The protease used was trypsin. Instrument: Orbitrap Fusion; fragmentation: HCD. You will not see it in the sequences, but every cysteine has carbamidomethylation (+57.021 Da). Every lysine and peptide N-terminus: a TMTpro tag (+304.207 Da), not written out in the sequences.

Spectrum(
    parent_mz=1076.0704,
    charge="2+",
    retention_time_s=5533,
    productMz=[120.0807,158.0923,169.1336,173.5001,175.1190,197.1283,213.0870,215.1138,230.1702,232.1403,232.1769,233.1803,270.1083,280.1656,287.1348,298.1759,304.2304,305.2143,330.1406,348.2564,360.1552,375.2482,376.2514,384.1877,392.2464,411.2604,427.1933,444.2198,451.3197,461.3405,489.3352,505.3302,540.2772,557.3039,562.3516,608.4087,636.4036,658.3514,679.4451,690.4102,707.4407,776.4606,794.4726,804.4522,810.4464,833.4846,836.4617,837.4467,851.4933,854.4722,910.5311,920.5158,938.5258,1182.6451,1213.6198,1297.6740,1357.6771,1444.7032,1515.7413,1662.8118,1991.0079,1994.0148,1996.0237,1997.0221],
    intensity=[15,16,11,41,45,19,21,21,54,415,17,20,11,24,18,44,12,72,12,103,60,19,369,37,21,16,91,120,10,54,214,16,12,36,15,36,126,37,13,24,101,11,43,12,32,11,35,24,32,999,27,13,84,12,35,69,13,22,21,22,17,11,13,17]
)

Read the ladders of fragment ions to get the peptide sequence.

Neutral mass 2150.126 Da (precursor m/z 1076.0704, 2+).

y-ion series, C-terminus onward, starting at 19.018 (water plus a proton):
y1 175.1190: +156.1012 = R
y2 232.1403: +57.0213 = G
y4 444.2198: +212.0795 = a gap that fits D + P (order open)
y5 557.3039: +113.0841 = L/I
y6 658.3514: +101.0475 = T
y8 854.4722: +196.1208 = a gap that fits P + V (order open)
y 1213.6198: +359.1476 = an open gap
y 1357.6771: +144.0573 = a gap that fits G + S (order open)
y 1444.7032: +87.0261 = S
y 1515.7413: +71.0381 = A
y 1662.8118: +147.0705 = F
From the last y ion up to MH+: 488.32 = a gap that fits A + L/I, after taking off the terminal +304.21 (order open)

Reading the b ions from the N-terminus, with a proton (1.007) as the start:
b1 376.2514: +375.2441 = A with the terminal +304.21
b2 489.3352: +113.0838 = L/I
b3 636.4036: +147.0684 = F
b4 707.4407: +71.0371 = A
b5 794.4726: +87.0319 = S
b6 851.4933: +57.0207 = G
b7 938.5258: +87.0325 = S
b9 1182.6451: +244.1193 = a gap that fits F + P, or L/I + M (order open)
b10 1297.6740: +115.0289 = D

Result: ALFASGS[244.1193 Da]D[196.1208 Da]TL[212.0795 Da]GR, incomplete where a mass is shown. Leu and Ile weigh the same, so both are written L.

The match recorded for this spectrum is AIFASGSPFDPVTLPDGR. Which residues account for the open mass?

The gap of 244.1193 is PF, calculated 244.121.
The gap of 196.1208 is PV, calculated 196.121.
The gap of 212.0795 is PD, calculated 212.080.
Whole peptide: calculated 2150.133 Da, measured 2150.126.

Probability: 99%
Ion assignments:
Imm-F 120.0807
y1-NH3 158.0923
internal PV-CO 169.1336
y1 175.1190
internal PV 197.1283
internal DP 213.0870
y2-NH3 215.1138
y2 232.1403
internal PDG 270.1083
internal PVT-H2O 280.1656
internal PVT 298.1759
whole tag 305.2143
y3-NH3 330.1406
a1 348.2564
internal PFD 360.1552
b1 376.2514
internal PVTL 411.2604
y4-NH3 427.1933
y4 444.2198
a2 461.3405
b2 489.3352
y5-NH3 540.2772
y5 557.3039
a3 608.4087
b3 636.4036
y6 658.3514
a4 679.4451
b4 707.4407
b5-H2O 776.4606
b5 794.4726
b6-H2O 833.4846
y8-H2O 836.4617
y8-NH3 837.4467
b6 851.4933
y8 854.4722
a7 910.5311
b7-H2O 920.5158
b7 938.5258
b9 1182.6451
y11 1213.6198
b10 1297.6740
y13 1357.6771
y14 1444.7032
y15 1515.7413
y16 1662.8118